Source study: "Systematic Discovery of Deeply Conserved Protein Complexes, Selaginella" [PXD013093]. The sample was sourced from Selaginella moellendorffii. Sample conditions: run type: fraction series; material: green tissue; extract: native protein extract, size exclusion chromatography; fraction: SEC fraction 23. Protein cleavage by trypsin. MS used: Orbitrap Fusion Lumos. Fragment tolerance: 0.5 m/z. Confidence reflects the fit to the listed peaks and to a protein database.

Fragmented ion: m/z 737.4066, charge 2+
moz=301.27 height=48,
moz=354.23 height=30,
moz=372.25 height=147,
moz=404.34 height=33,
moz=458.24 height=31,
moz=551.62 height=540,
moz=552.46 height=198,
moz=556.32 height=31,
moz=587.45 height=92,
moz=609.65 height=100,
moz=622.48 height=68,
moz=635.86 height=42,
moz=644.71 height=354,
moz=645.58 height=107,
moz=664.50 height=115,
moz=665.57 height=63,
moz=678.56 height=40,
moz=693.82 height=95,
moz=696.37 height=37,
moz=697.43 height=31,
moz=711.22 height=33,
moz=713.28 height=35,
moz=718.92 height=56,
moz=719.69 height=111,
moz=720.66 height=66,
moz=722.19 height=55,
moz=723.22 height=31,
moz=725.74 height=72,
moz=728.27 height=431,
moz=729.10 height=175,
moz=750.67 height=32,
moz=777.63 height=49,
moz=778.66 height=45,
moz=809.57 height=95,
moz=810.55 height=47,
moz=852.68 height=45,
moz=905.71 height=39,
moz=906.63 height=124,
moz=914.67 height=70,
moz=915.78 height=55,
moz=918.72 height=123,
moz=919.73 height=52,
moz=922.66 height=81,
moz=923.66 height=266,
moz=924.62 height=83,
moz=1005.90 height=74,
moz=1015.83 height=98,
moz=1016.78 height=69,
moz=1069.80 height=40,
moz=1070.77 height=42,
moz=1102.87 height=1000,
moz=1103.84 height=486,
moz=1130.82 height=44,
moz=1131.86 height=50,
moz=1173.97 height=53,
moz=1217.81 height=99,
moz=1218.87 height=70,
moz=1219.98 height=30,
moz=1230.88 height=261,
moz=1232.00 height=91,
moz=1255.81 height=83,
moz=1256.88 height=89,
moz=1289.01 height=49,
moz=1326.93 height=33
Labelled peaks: 1102.87 [y11], 551.62 [y5], 1103.84 [y11 13C], 728.27 [p-H2O(2+)], 644.71 [y13(2+)], 923.66 [b10], 1230.88 [b13], 552.46 [y5 13C], 372.25 [b4], 906.63 [b10-NH3], 918.72 [y9], 587.45 [y12(2+)], 1232.00 [b13 13C], 924.62 [b10 13C], 1005.90 [y10], 622.48 [y6], 1173.97 [y12], 919.73 [y9 13C], 301.27 [b3], 852.68 [b9], 905.71 [b10-H2O], 750.67 [y7], 556.32 [b6], 354.23 [b4-H2O]
First choice: SVNAPSPAQAPPLPK (prob. 99%)
Formula: C66H108N18O20 | Calculated monoisotopic mass: 1472.7987 Da | Mass error: -0.1 ppm | Bond coverage: 9 of 14 | Observed mass: 1472.799 Da | Peptide ends: one end was not made by the enzyme | Order not shown by the fragments: S1-V2, P7-A8, P11-L13, P14-K15